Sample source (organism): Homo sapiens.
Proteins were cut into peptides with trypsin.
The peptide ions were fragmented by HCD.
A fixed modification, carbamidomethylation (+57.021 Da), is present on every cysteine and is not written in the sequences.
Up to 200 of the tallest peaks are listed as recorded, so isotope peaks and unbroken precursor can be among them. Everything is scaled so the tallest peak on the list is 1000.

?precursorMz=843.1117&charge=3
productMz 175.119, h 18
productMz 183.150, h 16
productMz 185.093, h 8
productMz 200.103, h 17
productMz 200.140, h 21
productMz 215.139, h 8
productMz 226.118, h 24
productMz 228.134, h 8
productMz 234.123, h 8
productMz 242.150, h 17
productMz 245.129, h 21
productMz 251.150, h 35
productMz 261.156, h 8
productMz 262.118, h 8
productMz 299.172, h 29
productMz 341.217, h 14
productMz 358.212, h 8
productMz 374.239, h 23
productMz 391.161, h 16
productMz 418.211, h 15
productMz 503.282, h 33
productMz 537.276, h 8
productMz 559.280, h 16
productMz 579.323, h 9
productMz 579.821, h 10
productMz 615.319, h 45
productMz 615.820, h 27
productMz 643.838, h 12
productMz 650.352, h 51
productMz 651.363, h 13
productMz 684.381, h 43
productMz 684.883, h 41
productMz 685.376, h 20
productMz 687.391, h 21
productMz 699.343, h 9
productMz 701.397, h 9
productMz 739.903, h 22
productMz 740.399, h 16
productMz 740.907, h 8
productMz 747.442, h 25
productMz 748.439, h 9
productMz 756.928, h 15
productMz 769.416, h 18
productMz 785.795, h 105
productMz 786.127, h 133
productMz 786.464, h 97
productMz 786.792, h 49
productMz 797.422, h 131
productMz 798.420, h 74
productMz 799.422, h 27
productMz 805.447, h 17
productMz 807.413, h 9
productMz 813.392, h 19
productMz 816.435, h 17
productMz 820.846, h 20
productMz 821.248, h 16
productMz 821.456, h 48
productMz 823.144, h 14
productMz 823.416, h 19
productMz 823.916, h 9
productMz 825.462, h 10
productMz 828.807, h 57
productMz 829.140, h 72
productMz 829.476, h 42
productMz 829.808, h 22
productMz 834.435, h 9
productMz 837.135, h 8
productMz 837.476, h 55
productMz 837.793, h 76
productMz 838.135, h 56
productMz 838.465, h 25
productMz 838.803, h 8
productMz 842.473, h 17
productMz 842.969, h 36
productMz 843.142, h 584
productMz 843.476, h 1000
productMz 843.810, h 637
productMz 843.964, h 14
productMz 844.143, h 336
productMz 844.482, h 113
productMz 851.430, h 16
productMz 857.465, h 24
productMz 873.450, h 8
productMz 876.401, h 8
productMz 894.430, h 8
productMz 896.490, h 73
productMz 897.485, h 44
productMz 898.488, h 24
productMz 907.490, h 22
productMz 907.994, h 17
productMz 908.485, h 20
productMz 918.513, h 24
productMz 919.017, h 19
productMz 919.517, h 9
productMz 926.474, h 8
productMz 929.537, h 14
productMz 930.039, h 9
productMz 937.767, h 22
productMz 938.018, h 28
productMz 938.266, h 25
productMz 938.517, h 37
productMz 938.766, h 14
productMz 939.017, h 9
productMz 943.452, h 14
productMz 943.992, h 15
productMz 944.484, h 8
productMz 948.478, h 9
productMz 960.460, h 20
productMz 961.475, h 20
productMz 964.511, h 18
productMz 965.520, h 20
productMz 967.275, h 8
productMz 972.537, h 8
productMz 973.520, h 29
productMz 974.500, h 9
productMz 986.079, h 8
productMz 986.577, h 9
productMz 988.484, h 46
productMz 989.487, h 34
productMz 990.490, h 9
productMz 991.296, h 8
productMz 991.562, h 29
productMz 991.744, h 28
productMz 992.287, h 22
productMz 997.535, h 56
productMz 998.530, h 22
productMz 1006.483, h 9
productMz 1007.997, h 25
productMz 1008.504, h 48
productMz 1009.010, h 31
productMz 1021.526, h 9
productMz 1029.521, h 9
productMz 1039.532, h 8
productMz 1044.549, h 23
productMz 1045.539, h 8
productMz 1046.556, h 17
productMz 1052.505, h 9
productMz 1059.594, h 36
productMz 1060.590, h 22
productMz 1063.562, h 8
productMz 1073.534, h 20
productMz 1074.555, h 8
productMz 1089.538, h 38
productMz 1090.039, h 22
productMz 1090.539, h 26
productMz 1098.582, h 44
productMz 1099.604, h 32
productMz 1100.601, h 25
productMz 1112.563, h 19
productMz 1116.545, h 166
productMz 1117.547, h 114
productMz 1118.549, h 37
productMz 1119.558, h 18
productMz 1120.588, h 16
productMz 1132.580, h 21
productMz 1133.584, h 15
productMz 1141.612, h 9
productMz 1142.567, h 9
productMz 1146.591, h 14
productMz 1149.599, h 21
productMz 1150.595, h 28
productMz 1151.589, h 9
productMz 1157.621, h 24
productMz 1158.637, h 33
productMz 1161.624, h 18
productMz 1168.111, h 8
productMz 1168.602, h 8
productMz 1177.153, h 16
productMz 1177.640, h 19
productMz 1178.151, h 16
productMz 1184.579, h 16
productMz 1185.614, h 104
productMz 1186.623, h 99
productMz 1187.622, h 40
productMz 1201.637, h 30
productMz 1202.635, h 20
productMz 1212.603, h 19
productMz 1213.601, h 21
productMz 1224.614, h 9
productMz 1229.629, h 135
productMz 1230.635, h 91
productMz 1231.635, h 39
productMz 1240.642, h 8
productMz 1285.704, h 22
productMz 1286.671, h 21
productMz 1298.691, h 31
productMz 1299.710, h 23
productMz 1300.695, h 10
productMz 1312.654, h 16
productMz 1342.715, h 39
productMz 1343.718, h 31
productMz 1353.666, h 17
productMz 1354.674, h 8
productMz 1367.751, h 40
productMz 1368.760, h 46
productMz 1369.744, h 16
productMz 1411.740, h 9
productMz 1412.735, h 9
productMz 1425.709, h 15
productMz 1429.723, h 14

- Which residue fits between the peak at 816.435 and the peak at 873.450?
  The spacing of 57.015 matches glycine (G), whose residue mass is 57.021.

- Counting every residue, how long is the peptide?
  The peptide is 21 residues long.

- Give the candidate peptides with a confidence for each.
  [+43.0058]-LFNLREGDQLLSTTVFFENIK
Conf.: almost certain, 99%

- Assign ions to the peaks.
  y3 at 374.239 | y4 at 503.282 | y5 at 650.352 | y6 at 797.422 | y7 at 896.490 | y8 at 997.535 | y9 at 1098.582 | y10 at 1185.614 | y11 at 1298.691 | b3 at 418.211 | b5 at 687.391 | b6 at 816.435 | b7 at 873.450 | b8 at 988.484 | b9 at 1116.545 | b10 at 1229.629 | b10++ at 615.319 | b11 at 1342.715 | b12 at 1429.723 | y18-H2O++ at 1046.556 | b10-NH3 at 1212.603 | b12-H2O at 1411.740 | b14-H2O++ at 807.413 | a10 at 1201.637 | int FEN at 391.161 | b10++ 13C at 615.820 | y6 13C at 798.420 | y6 13C2 at 799.422 | y7 13C at 897.485 | y7 13C2 at 898.488 | b8 13C at 989.487 | b8 13C2 at 990.490 | y8 13C at 998.530 | b9 13C at 1117.547 | b9 13C2 at 1118.549 | b9 13C3 at 1119.558 | y10 13C at 1186.623 | y10 13C2 at 1187.622 | a10 13C at 1202.635 | b10-NH3 13C at 1213.601 | b10 13C at 1230.635 | b10 13C2 at 1231.635 | b11 13C at 1343.718 | b12-H2O 13C at 1412.735